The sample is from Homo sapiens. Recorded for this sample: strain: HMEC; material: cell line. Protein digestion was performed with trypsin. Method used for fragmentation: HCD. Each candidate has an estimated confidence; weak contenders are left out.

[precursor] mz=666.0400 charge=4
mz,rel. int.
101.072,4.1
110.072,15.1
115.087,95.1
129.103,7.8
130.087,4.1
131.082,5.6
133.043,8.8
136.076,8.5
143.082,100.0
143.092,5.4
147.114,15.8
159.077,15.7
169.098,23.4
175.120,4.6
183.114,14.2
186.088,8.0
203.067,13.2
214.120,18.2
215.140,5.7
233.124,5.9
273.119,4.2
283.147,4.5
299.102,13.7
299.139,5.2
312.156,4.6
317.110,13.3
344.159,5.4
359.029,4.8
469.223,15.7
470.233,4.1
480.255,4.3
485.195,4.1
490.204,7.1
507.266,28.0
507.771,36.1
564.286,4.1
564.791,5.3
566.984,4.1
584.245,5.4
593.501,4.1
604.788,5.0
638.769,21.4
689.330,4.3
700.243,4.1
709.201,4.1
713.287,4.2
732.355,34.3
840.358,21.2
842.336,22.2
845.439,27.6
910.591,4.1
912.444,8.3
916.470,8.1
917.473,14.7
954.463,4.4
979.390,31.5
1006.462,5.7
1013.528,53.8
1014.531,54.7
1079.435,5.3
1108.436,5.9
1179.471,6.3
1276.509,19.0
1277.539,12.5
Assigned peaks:
ion	m/z
y1 +R	175.120
y3 +MY	469.223
y4 +D	584.245
y5 +E	713.287
y6 +E	842.336
y7 +H	979.390
y7++	490.204
y8 +E	1108.436
y9 +A	1179.471
y10 +P	1276.509
y10++	638.769
b2 +AA	143.082
b3 +A	214.120
y17-NH3++	1079.435
a2	115.087
AS-CO internal	131.082
AS internal	159.077
PA internal	169.098
GQ internal	186.088
SGQ internal	273.119
ASGQ internal	344.159
PRPE internal	480.255
imm. Q	101.072
imm. H	110.072
imm. C(cam)	133.043
imm. Y	136.076
Suggested sequence: AAASGQPRPEMQC(cam)PAEHEEDMYR as its M+1 isotope, probability 0.90
Mods: carbamidomethylation on C13 | Chemical formula: C108H166N34O39S3 | Calculated mass: 2659.1214 Da | Intensity explained: 49% | Cleavages seen: 11 of 22 | Species: Homo sapiens | Stretches of unproven order: S4-C13, M21-Y22